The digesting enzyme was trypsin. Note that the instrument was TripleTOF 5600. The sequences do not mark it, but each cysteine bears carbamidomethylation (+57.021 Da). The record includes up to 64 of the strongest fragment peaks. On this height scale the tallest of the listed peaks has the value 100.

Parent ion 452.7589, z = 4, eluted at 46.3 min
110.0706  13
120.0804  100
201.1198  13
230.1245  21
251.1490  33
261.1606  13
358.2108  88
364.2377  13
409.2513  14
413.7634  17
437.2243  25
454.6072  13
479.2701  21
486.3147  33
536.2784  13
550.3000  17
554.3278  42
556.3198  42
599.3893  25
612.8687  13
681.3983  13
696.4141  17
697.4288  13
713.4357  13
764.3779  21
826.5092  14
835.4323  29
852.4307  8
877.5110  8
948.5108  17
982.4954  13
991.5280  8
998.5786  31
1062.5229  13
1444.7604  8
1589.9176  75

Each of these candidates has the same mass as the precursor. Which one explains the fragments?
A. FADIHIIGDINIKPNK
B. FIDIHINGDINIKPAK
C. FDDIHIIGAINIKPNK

A, namely FADIHIIGDINIKPNK. Compare the matched b and y ions: 14 for A, 2 for B and 8 for C.

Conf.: 0.99
Explained peaks: {"110.07": "imm H", "120.08": "imm F", "261.16": "y2+", "358.21": "y3+", "364.24": "internal-IHI", "413.76": "y7++", "454.61": "y12+++", "486.31": "y4+", "554.33": "y15+++", "556.32": "y10++", "599.39": "y5+", "612.87": "y11++", "681.40": "y12++", "696.41": "y6-NH3+", "713.44": "y6+", "826.51": "y7+", "982.50": "b9+", "998.58": "y9+", "1589.92": "y14+"}